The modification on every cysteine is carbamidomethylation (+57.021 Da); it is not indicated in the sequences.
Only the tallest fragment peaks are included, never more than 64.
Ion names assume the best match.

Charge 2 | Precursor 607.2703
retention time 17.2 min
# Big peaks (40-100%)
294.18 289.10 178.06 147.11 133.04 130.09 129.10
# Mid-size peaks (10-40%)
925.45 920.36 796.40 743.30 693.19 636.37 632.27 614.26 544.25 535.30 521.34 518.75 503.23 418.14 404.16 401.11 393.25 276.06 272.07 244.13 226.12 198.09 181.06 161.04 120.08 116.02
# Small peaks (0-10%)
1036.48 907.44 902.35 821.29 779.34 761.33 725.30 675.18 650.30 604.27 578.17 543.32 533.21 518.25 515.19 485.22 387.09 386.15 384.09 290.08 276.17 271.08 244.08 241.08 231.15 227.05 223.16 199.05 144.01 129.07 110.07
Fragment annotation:
- y1 +K, 147.11
- y2 +F, 294.18
- y3 +V, 393.25
- y4 +K, 521.34
- y5 +D, 636.37
- y6 +C, 796.40
- y7 +E, 925.45
- b2 +CQ, 289.10
- b3 +E, 418.14
- b4 +C, 578.17
- b5 +D, 693.19
- b6 +K, 821.29
- b7 +V, 920.36
- y1-H2O, 129.10
- y1-NH3, 130.09
- y2-H2O, 276.17
- y7-H2O, 907.44
- y8-NH3, 1036.48
- y8-H2O^2, 518.25
- y8-NH3^2, 518.75
- b2-H2O, 271.08
- b2-NH3, 272.07
- b3-NH3, 401.11
- b5-H2O, 675.18
- b7-H2O, 902.35
- a1, 133.04
- internal DK, 244.13
- internal CD, 276.06
- internal CDK, 404.16
- internal CDKV, 503.23
- imm. F, 120.08
Peptide candidates:
#1 CQECDKVFK, probability 99%
PTMs: only the fixed ones
Elemental formula: C50H80N14O17S2
Error: -0.6 ppm
Share of listed intensity explained: 64%
Bonds covered: 7 of 8

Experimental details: Experimental condition: run type: standard. For these spectra the fragmentation method was HCD. Material: synthetic peptides.